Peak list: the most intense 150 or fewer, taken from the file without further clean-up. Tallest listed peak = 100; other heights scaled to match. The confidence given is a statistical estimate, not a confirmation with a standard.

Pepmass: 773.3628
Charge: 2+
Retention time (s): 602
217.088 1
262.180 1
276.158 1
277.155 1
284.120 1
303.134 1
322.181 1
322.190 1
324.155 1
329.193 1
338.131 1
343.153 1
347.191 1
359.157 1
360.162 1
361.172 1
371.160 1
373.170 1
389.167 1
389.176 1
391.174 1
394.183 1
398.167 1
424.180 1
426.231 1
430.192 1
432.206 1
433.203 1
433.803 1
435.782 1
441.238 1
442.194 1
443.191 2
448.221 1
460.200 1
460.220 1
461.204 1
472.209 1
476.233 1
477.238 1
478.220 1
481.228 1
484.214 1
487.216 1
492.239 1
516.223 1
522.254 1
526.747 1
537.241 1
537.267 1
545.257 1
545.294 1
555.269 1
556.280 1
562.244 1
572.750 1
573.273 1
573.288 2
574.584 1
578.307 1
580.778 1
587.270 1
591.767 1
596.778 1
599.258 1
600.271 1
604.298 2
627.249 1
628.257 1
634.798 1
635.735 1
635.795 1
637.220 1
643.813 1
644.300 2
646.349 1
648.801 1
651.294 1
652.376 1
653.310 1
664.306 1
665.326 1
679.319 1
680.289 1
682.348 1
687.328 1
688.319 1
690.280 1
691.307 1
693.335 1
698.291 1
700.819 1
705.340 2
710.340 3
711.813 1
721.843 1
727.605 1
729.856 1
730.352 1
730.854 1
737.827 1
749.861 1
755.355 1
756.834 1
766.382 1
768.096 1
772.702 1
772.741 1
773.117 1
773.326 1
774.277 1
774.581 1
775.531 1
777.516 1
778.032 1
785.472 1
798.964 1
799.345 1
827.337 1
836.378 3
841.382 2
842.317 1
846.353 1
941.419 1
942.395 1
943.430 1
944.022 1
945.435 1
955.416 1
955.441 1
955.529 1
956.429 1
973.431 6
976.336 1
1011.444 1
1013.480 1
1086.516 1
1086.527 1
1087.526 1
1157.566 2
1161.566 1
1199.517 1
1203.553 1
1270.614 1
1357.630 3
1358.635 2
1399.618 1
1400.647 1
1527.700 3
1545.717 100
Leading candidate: STAEAIHMTQEAEK (0.99)
Modified residues: none
Calculated monoisotopic mass: 1544.7141 Da
Mass error: -2.0 ppm
Share of listed intensity explained: 82%
Bond coverage: 13 of 13
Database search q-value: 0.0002
Protein match: 4-hydroxy-tetrahydrodipicolinate synthase (dapA, B2UMF2)
Protein's organism: Akkermansia muciniphila
Observed mass: 1544.711 Da
Order not fixed by the main ion series: none
Fragment annotation: y2 at 276.16 | y3 at 347.19 | int(TQE) at 359.16 | int(TQE) isotope at 360.16 | a4 at 361.17 | b4-H2O at 371.16 | int(TAEA) at 373.17 | b4 at 389.17 | int(TQEA) at 430.19 | a5 at 432.21 | b5-H2O at 442.19 | b5 at 460.20 | y4 at 476.23 | y4 isotope at 477.24 | y8-H2O++ at 478.22 | y8++ at 487.22 | b10-H2O++ at 526.75 | a6 at 545.29 | b6-H2O at 555.27 | b6 at 573.29 | y5-NH3 at 587.27 | b11-NH3++ at 591.77 | b11++ at 600.27 | y5 at 604.30 | y11-H2O++ at 634.80 | b12++ at 635.80 | y11++ at 643.81 | y12++ at 679.32 | a7 at 682.35 | y6-H2O at 687.33 | y6-NH3 at 688.32 | b13-H2O++ at 691.31 | y6 at 705.34 | b7 at 710.34 | y13++ at 729.86 | y13++ isotope at 730.35 | y7 at 836.38 | b8 at 841.38 | y8-H2O at 955.42 | y8-NH3 at 956.43 | y8 at 973.43 | y9 at 1086.53 | y9 isotope at 1087.53 | y10 at 1157.57 | b11 at 1199.52 | y12 at 1357.63 | y12 isotope at 1358.64 | b13 at 1399.62 | prec at 1545.72

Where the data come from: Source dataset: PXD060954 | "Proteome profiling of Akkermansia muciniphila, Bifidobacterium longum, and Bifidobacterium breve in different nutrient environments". Taxonomy: Akkermansia muciniphila ATCC BAA-835. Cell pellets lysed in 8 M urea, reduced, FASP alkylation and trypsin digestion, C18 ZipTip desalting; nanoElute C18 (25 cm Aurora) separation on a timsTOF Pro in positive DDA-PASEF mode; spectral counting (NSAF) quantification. The sample: strain: ATCC BAA-835; treatment: monoculture; medium: BHI base medium; material: cell pellet; time: 24 h. The peptides result from digestion with trypsin. MS/MS acquired on timsTOF Pro.